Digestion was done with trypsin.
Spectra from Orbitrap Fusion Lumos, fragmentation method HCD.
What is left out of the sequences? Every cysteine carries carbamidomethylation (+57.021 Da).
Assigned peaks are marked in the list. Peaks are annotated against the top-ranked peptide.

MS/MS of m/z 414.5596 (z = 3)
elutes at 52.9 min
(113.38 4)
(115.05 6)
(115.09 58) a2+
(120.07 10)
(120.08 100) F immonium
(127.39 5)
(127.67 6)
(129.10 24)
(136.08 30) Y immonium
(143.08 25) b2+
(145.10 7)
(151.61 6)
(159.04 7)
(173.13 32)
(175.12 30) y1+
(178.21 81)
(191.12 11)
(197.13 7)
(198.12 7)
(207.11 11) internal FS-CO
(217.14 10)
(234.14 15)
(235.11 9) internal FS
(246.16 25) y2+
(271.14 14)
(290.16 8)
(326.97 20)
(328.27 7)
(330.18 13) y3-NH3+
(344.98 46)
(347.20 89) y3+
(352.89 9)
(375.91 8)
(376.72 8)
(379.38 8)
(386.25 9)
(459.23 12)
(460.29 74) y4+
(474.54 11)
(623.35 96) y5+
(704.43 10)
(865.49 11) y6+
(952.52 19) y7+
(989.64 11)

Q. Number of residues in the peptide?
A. The peptide is 10 residues long.

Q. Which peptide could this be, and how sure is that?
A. AAFSK[+114.0429]YLTAR (high, 99%)

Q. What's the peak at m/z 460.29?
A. mz=460.29; ion=y4+; description=the last 4 residues (LTAR), charge 1+

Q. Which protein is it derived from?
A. ATP-binding cassette sub-family D member 3 (ABCD3, P28288), residues 2 to 11.